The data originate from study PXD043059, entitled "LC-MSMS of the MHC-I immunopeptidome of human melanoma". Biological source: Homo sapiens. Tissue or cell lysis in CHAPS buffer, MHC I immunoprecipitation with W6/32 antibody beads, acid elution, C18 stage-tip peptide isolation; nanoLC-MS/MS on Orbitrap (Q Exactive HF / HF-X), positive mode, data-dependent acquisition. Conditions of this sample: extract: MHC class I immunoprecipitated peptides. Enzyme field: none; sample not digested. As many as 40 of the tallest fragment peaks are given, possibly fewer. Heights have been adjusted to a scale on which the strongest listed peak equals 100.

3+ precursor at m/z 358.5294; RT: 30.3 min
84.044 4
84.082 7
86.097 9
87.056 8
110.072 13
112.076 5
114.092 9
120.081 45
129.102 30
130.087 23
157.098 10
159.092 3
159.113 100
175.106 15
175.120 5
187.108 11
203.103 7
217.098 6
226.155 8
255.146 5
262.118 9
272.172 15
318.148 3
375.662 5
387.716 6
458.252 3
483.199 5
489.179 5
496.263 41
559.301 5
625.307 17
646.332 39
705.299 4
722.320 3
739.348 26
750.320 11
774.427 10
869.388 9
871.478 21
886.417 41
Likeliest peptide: TTPKSTWPR
Confidence: almost certain
Mods: none | Monoisotopic mass: 1072.5665 Da | Precursor mass error: -0.2 ppm | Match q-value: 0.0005 | Source protein: Ribosome quality control complex subunit TCF25 (TCF25, Q9BQ70) | Residues: 220-228 | Taxon: Homo sapiens
What each peak is: 84.082 -> imm(K-NH3), 159.092 -> imm(W), 175.106 -> a2, 175.120 -> y1, 203.103 -> b2, 255.146 -> y2-NH3, 272.172 -> y2, 387.716 -> y6 2+, 458.252 -> y3, 559.301 -> y4, 646.332 -> y5, 774.427 -> y6, 871.478 -> y7